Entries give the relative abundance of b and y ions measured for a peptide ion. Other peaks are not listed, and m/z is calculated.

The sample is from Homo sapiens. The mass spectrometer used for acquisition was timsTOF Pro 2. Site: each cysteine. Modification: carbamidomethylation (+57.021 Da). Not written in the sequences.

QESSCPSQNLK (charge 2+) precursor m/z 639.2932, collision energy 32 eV
* m=258.108 h=38 <b2>
* m=345.140 h=56 <b3>
* m=502.298 h=25 <y4>
* m=686.383 h=100 <y6>
* m=846.414 h=25 <y7>
* m=933.446 h=71 <y8>
* m=1020.478 h=44 <y9>

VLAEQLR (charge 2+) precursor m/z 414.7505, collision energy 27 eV
* m=284.197 h=10 <b3>
* m=288.203 h=6 <y2>
* m=416.262 h=12 <y3>
* m=545.304 h=34 <y4>
* m=616.341 h=100 <y5>
* m=729.425 h=38 <y6>

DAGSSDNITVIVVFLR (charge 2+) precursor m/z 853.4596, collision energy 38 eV
* m=244.093 h=75 <b3>
* m=288.203 h=15 <y2>
* m=331.125 h=31 <b4>
* m=435.271 h=42 <y3>
* m=533.184 h=52 <b6>
* m=534.340 h=37 <y4>
* m=633.408 h=91 <y5>
* m=647.227 h=57 <b7>
* m=746.492 h=91 <y6>
* m=760.311 h=100 <b8>
* m=845.561 h=87 <y7>
* m=861.358 h=63 <b9>
* m=946.608 h=69 <y8>
* m=960.427 h=33 <b10>
* m=1059.693 h=16 <y9>
* m=1073.511 h=37 <b11>
* m=1173.735 h=33 <y10>
* m=1288.762 h=36 <y11>

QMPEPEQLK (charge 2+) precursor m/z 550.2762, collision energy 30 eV
* m=260.106 h=65 <b2>
* m=388.255 h=14 <y3>
* m=517.298 h=44 <y4>
* m=614.351 h=100 <y5>
* m=743.393 h=12 <y6>
* m=840.446 h=79 <y7>

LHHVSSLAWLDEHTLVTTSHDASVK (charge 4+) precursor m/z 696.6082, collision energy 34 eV
* m=246.181 h=42 <y2>
* m=251.150 h=76 <b2>
* m=287.658 h=41 <b5²⁺>
* m=328.672 h=39 <y6²⁺>
* m=333.213 h=8 <y3>
* m=372.188 h=30 <y7²⁺>
* m=387.716 h=35 <b7²⁺>
* m=388.209 h=100 <b3>
* m=404.250 h=43 <y4>
* m=422.712 h=29 <y8²⁺>
* m=423.235 h=72 <b8²⁺>
* m=473.235 h=67 <y9²⁺>
* m=487.278 h=55 <b4>
* m=516.275 h=52 <b9²⁺>
* m=519.277 h=27 <y5>
* m=522.770 h=42 <y10²⁺>
* m=572.817 h=8 <b10²⁺>
* m=574.310 h=8 <b5>
* m=579.312 h=38 <y11²⁺>
* m=629.836 h=86 <y12²⁺>
* m=630.330 h=39 <b11²⁺>
* m=656.336 h=17 <y6>
* m=661.342 h=30 <b6>
* m=698.365 h=17 <y13²⁺>
* m=743.368 h=23 <y7>
* m=762.886 h=63 <y14²⁺>
* m=763.381 h=68 <b13²⁺>
* m=774.426 h=32 <b7>
* m=813.905 h=8 <b14²⁺>
* m=820.400 h=58 <y15²⁺>
* m=844.416 h=41 <y8>
* m=845.463 h=74 <b8>
* m=870.447 h=8 <b15²⁺>
* m=876.942 h=47 <y16²⁺>
* m=919.981 h=23 <b16²⁺>
* m=945.464 h=7 <y9>
* m=969.981 h=41 <y17²⁺>
* m=970.505 h=17 <b17²⁺>
* m=1005.500 h=35 <y18²⁺>
* m=1031.542 h=25 <b9>
* m=1044.532 h=7 <y10>
* m=1064.545 h=32 <b19²⁺>
* m=1105.558 h=27 <y20²⁺>
* m=1144.626 h=23 <b10>
* m=1149.074 h=35 <y21²⁺>
* m=1258.664 h=29 <y12>
* m=1388.696 h=25 <b12>

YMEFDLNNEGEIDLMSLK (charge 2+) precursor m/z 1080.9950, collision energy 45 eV
* m=260.197 h=68 <y2>
* m=295.111 h=63 <b2>
* m=347.229 h=46 <y3>
* m=424.154 h=100 <b3>
* m=478.269 h=34 <y4>
* m=571.222 h=9 <b4>
* m=591.353 h=24 <y5>
* m=686.249 h=23 <b5>
* m=706.380 h=38 <y6>
* m=799.333 h=54 <b6>
* m=819.464 h=20 <y7>
* m=913.376 h=27 <b7>
* m=948.507 h=9 <y8>
* m=1005.529 h=37 <y9>
* m=1027.419 h=9 <b8>
* m=1134.571 h=22 <y10>
* m=1156.462 h=53 <b9>
* m=1248.614 h=36 <y11>
* m=1342.526 h=10 <b11>

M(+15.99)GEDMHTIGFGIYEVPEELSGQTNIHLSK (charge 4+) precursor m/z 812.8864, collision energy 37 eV
* m=234.145 h=31 <y2>
* m=347.229 h=26 <y3>
* m=542.791 h=38 <y10²⁺>
* m=596.742 h=91 <b11²⁺>
* m=653.284 h=75 <b12²⁺>
* m=776.902 h=100 <y14²⁺>
* m=799.337 h=59 <b14²⁺>
* m=812.462 h=30 <y7>
* m=826.436 h=63 <y15²⁺>
* m=848.871 h=42 <b15²⁺>
* m=940.521 h=27 <y8>
* m=972.489 h=28 <y17²⁺>
* m=988.386 h=13 <b9>
* m=997.543 h=24 <y9>
* m=1305.560 h=56 <b12>

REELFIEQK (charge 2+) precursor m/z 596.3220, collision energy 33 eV
* m=275.171 h=43 <y2>
* m=404.214 h=65 <y3>
* m=415.194 h=53 <b3>
* m=517.298 h=53 <y4>
* m=528.278 h=48 <b4>
* m=664.366 h=59 <y5>
* m=675.346 h=100 <b5>
* m=788.430 h=23 <b6>
* m=917.473 h=24 <b7>
* m=1045.531 h=59 <b8>

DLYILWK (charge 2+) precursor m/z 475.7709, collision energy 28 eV
* m=229.118 h=17 <b2>
* m=333.192 h=60 <y2>
* m=392.182 h=33 <b3>
* m=446.276 h=94 <y3>
* m=505.266 h=14 <b4>
* m=559.360 h=66 <y4>
* m=722.424 h=100 <y5>
* m=804.429 h=16 <b6>

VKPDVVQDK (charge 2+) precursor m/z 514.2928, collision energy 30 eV
* m=228.171 h=10 <b2>
* m=390.198 h=21 <y3>
* m=489.267 h=15 <y4>
* m=539.319 h=12 <b5>
* m=588.335 h=22 <y5>
* m=703.362 h=11 <y6>
* m=800.415 h=100 <y7>

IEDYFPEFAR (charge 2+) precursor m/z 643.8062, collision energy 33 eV
* m=243.134 h=4 <b2>
* m=246.156 h=12 <y2>
* m=358.161 h=38 <b3>
* m=393.224 h=16 <y3>
* m=521.224 h=8 <b4>
* m=522.267 h=12 <y4>
* m=619.320 h=100 <y5>
* m=668.293 h=4 <b5>
* m=766.388 h=39 <y6>
* m=929.452 h=14 <y7>
* m=1044.479 h=19 <y8>
* m=1173.521 h=13 <y9>

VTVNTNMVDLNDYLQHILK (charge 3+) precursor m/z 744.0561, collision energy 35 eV
* m=201.123 h=16 <b2>
* m=260.197 h=13 <y2>
* m=300.192 h=33 <b3>
* m=373.281 h=7 <y3>
* m=376.245 h=18 <y6²⁺>
* m=414.235 h=9 <b4>
* m=510.340 h=33 <y4>
* m=515.282 h=21 <b5>
* m=515.290 h=23 <y8²⁺>
* m=572.311 h=19 <y9²⁺>
* m=628.854 h=11 <y10²⁺>
* m=629.325 h=8 <b6>
* m=638.398 h=27 <y5>
* m=686.367 h=21 <y11²⁺>
* m=735.901 h=18 <y12²⁺>
* m=751.482 h=21 <y6>
* m=760.366 h=20 <b7>
* m=801.421 h=18 <y13²⁺>
* m=858.443 h=49 <y14²⁺>
* m=859.434 h=35 <b8>
* m=908.967 h=43 <y15²⁺>
* m=914.546 h=8 <y7>
* m=929.444 h=12 <b16²⁺>
* m=965.988 h=100 <y16²⁺>
* m=974.461 h=7 <b9>
* m=1015.522 h=35 <y17²⁺>
* m=1029.573 h=14 <y8>
* m=1066.046 h=14 <y18²⁺>
* m=1143.616 h=17 <y9>
* m=1256.700 h=4 <y10>
* m=1371.727 h=13 <y11>
* m=1470.795 h=4 <y12>